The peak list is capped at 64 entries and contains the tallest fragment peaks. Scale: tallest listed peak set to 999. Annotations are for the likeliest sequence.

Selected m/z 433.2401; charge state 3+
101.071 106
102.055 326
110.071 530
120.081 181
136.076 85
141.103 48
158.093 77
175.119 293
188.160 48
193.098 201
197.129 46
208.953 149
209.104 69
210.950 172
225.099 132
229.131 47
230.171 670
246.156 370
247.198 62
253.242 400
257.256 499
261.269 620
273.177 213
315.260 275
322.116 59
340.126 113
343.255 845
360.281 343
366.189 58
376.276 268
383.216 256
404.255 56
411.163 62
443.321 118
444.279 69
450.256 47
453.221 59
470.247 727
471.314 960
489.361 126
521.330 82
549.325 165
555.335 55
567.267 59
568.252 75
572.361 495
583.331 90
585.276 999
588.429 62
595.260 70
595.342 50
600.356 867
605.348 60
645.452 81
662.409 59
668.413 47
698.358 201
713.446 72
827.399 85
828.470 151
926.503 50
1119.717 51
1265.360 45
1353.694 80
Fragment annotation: 175.119: y1, 246.156: y2, 383.216: y3, 470.247: y4, 585.276: y5, 698.358: y6, 827.399: y7, 343.255: b1, 471.314: b2, 600.356: b3, 713.446: b4, 828.470: b5, 158.093: y1-NH3, 229.131: y2-NH3, 366.189: y3-NH3, 453.221: y4-NH3, 567.267: y5-H2O, 568.252: y5-NH3, 583.331: b3-NH3, 315.260: a1, 443.321: a2, 572.361: a3, 209.104: internal-HA, 225.099: internal-SH, 322.116: internal-DSH-H2O, 340.126: internal-DSH, 411.163: internal-DSHA, 101.071: immonium Q, 102.055: immonium E, 110.071: immonium H, 230.171: whole tag
Proposed sequence: [TMT6plex]-LQELDSHAR (confidence 99%)
Precursor mass error: -0.3 ppm; Explained intensity: 67%; Cleavages seen: 8 of 8; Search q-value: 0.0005; From protein: Pyridoxal-dependent decarboxylase domain-containing protein 1 (MGAL_10B068732, A0A8B6GC89); Location: 163-171; Taxon: Mytilus galloprovincialis; Precursor neutral mass: 1296.698 Da; Order taken from the database: none

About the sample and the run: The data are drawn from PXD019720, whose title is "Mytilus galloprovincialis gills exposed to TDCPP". Sample species: Mytilus galloprovincialis. Sample conditions: run type: fraction series; material: gills; mixed conditions: control, solvent control (acetone) and TDCPP 10 µg/L at 7 and 28 days; extract: high pH reversed-phase peptide fraction; fraction: fraction 3. Digestion enzyme: trypsin. Mass spectrometer used: LTQ Orbitrap Elite.